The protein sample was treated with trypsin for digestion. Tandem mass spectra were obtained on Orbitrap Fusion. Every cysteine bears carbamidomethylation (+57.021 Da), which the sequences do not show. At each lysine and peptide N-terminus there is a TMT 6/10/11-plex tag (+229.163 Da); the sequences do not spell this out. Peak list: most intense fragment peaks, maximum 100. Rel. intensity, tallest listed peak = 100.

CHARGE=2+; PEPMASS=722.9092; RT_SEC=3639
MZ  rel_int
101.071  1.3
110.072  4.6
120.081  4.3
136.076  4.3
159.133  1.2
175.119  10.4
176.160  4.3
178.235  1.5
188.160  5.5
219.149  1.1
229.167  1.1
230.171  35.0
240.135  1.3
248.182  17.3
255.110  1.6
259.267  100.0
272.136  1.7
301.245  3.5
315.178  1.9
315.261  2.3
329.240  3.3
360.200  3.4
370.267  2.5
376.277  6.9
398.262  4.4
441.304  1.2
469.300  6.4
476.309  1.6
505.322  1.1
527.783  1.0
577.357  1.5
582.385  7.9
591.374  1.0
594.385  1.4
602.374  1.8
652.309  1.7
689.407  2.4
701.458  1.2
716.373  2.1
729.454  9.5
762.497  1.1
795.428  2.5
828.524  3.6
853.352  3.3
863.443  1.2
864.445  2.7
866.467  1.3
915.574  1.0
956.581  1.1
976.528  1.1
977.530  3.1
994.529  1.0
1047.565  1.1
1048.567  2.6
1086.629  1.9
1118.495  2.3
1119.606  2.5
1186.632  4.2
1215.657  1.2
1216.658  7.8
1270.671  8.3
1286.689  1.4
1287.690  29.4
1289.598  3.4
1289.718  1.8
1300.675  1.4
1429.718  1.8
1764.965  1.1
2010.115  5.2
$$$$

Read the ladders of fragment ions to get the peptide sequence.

Precursor m/z 722.9092 at 2+ works out to 1443.804 Da neutral mass.

For the y series, read from the C-terminus and start from water plus a proton (19.018):
y1 175.119: +156.101 = R
y3 360.200: +185.081 = a mass that would fit A + N, or G + Q
y(n) 716.373: +356.173 = residues left unassigned
y(n) 863.443: +147.070 = F
y(n) 976.528: +113.085 = L/I
y(n) 1047.565: +71.037 = A
Step from the last y ion to MH+: 397.25 = a mass that would fit A + P, after taking off the terminal +229.16

Reading the b ions from the N-terminus, with a proton (1.007) as the start:
b2 398.262: +397.255 = a mass that would fit A + P, after taking off the terminal +229.16
b3 469.300: +71.038 = A
b4 582.385: +113.085 = L/I
b5 729.454: +147.069 = F
b6 828.524: +99.070 = V
b7 956.581: +128.057 = Q

The complement of y 360.200 lies 129.04 from b 956.581: E

Together the steps give [397.255 Da]ALFVQE[185.081 Da]R, with each open stretch written as its mass. I and L are not distinguished.

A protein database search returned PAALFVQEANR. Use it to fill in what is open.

The gap of 397.255 is (tmt)-PA, calculated 397.253.
The gap of 185.081 is AN, calculated 185.080.
The whole peptide comes to 1443.804 Da, against 1443.804 measured.

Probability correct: 99%
Interpreted peaks: 230.171 [cleaved tag], 175.119 [y1], 729.454 [b5], 582.385 [b4], 469.300 [b3], 398.262 [b2], 120.081 [imm F], 828.524 [b6], 360.200 [y3], 370.267 [a2], 716.373 [y6], 272.136 [y2-NH3], 101.071 [imm Q], 701.458 [a5], 441.304 [a3], 863.443 [y7], 956.581 [b7], 976.528 [y8], 1047.565 [y9]